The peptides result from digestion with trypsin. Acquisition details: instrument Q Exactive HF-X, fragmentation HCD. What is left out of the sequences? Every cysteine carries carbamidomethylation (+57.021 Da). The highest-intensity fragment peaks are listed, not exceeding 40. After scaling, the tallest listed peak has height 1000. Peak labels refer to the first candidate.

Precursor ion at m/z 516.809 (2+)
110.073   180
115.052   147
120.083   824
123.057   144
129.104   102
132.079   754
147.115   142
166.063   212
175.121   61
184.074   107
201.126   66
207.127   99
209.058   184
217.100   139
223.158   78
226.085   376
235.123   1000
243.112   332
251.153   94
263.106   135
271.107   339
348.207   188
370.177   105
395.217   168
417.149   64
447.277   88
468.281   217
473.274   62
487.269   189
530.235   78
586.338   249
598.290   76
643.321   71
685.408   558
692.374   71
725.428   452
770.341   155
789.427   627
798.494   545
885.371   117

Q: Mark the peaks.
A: 175.121 y1, 487.269 y5, 586.338 y6, 685.408 y7, 798.494 y8, 468.281 y9^2, 235.123 b2, 348.207 b3, 447.277 b4, 207.127 a2, 110.073 imm H

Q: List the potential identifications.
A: PHIVVGTPGR
Match confidence: 99%
Other possibilities: n/a